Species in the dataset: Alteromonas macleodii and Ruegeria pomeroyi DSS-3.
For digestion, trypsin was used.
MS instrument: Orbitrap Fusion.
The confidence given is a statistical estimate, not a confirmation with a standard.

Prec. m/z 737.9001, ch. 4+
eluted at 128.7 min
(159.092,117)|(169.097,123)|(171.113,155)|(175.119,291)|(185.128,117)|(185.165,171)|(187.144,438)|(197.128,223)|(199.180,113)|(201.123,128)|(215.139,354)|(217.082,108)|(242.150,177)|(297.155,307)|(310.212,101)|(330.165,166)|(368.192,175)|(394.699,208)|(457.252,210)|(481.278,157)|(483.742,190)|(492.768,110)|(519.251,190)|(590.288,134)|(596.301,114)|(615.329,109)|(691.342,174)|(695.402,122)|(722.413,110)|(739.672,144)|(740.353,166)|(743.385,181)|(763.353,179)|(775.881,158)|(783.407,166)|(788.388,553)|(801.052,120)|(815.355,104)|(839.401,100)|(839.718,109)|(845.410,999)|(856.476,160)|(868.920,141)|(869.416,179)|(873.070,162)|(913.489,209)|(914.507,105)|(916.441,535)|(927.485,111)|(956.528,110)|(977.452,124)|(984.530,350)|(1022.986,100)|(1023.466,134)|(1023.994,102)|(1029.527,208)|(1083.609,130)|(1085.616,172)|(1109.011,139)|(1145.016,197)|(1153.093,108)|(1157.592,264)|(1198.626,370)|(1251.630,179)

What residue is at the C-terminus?
Arginine [R].

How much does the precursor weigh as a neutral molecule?
The expression (m/z − 1.00728) × 4 evaluates to 2947.571 Da.

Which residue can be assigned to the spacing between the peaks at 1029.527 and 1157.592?
The interval measures 128.065 and matches glutamine (Q), residue mass 128.059.

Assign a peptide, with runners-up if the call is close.
1. VDRLMQLGAVDPAQALIQLAGPTASQER (90%)

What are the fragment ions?
169.097 = internal PA, 171.113 = internal LG, 175.119 = y1, 185.128 = internal AL, 242.150 = internal QL, 297.155 = internal PAQ, 368.192 = internal PAQA, 394.699 = y7++, 457.252 = b8++, 481.278 = internal PAQAL, 492.768 = b9++, 519.251 = y4, 590.288 = y5, 615.329 = b5, 691.342 = y6, 743.385 = b6, 783.407 = b15++, 788.388 = y7, 845.410 = y8, 856.476 = b7, 913.489 = b8, 916.441 = y9, 956.528 = a9, 984.530 = b9, 1029.527 = y10, 1083.609 = b10, 1157.592 = y11, 1198.626 = b11

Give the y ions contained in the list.
y1, y4, y5, y6, y7, y8, y9, y10 and y11.

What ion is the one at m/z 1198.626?
The ion b11 accounts for m/z 1198.626: the first 11 residues (VDRLMQLGAVD), charge 1+.